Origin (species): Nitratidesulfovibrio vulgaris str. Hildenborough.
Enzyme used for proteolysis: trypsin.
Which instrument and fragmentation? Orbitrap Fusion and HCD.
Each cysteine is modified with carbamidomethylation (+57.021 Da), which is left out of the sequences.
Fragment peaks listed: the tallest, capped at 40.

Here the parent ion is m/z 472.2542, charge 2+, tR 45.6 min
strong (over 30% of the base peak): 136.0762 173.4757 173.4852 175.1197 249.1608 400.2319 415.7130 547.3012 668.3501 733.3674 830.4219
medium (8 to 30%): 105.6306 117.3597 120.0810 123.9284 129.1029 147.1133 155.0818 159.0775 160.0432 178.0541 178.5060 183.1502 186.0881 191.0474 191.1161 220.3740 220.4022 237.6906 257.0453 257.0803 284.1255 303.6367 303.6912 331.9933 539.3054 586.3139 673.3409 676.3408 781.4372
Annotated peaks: 175.1197 -> y1 +R, 400.2319 -> y4 +GPA, 547.3012 -> y5 +F, 676.3408 -> y6 +E, 733.3674 -> y7 +G, 830.4219 -> y8 +P, 415.7130 -> y8^2, 183.1502 -> a2, 284.1255 -> int. PGE, 120.0810 -> imm. F
Plausible peptides:
1) LPGEFGPAR (confidence 99%)
Formula: C43H66N12O12; Share of listed intensity explained: 39%; Protein: Aminotransferase, DegT/DnrJ/EryC1/StrS family (DVU_0075, Q72FY8); Organism: Nitratidesulfovibrio vulgaris; Order taken from the database: G6-A8